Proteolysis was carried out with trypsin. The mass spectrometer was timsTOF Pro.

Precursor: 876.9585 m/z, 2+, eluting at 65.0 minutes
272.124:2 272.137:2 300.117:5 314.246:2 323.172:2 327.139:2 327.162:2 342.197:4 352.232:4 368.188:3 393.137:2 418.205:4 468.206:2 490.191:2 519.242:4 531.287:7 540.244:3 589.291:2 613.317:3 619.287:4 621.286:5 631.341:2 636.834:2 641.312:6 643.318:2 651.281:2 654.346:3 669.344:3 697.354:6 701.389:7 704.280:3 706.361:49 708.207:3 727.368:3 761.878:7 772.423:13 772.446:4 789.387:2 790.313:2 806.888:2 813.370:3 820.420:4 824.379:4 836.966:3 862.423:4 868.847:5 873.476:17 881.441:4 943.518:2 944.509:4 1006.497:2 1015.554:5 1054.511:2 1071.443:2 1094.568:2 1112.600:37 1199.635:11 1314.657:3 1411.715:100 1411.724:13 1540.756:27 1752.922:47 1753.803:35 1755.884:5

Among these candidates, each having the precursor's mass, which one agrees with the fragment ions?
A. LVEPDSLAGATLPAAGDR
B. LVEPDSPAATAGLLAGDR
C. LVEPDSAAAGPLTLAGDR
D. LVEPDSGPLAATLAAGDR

Answer: B

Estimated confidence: 0.99
Fragment ions:
mz,ion
272.14,y2-H2O
300.12,int. PDS
342.20,b3
418.21,y4
468.21,int. PDSPA
531.29,y5
613.32,a6
641.31,b6
697.35,y15-H2O^2
701.39,y7
706.36,y15^2
761.88,y16-H2O^2
772.42,y8
820.42,y17^2
862.42,b9-H2O
873.48,y9
944.51,y10
1015.55,y11
1112.60,y12
1199.64,y13
1314.66,y14
1411.72,y15
1540.76,y16